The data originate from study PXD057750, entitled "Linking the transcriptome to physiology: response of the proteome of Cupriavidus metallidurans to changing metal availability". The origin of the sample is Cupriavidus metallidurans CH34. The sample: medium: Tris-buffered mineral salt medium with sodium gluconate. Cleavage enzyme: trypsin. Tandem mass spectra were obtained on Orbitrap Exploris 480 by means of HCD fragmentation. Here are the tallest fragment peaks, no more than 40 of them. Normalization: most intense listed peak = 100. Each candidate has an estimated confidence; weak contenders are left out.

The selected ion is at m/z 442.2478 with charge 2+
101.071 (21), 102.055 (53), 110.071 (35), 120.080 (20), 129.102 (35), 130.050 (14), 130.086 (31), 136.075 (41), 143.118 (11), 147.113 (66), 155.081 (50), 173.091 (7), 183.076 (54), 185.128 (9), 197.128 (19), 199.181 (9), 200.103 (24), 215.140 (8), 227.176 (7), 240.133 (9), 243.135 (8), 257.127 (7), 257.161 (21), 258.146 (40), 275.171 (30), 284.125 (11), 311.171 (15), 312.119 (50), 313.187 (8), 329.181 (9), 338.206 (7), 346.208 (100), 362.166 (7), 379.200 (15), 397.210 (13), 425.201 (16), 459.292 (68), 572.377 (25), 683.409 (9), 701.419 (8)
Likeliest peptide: [-17.0265]-QAELLAQK (99%)
Modified residues: cyclisation to pyroglutamate on the N-terminus | Formula: C39H66N10O13 | Mass error: -0.0 ppm | Intensity explained: 79% | Backbone bonds with an ion: 6 of 7 | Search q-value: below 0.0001 | Protein: Translation initiation factor IF-2 (infB, Q1LLR6) | Species: Cupriavidus metallidurans | Measured neutral mass: 882.481 Da | Order not shown by the fragments: Q1-A2
Peaks accounted for: imm(Q) 101.07, imm(E) 102.06, y1-H2O 129.10, y1-NH3 130.09, y1 147.11, a2 155.08, b2 183.08, int(LA) 185.13, int(LL-CO) 199.18, int(AQ) 200.10, int(EL-CO) 215.14, int(LL) 227.18, int(EL) 243.14, y2-H2O 257.16, y2-NH3 258.15, y2 275.17, a3 284.13, b3 312.12, int(LAQ) 313.19, y3-NH3 329.18, y3 346.21, a4 397.21, b4 425.20, y4 459.29, y5 572.38, y6-H2O 683.41, y6 701.42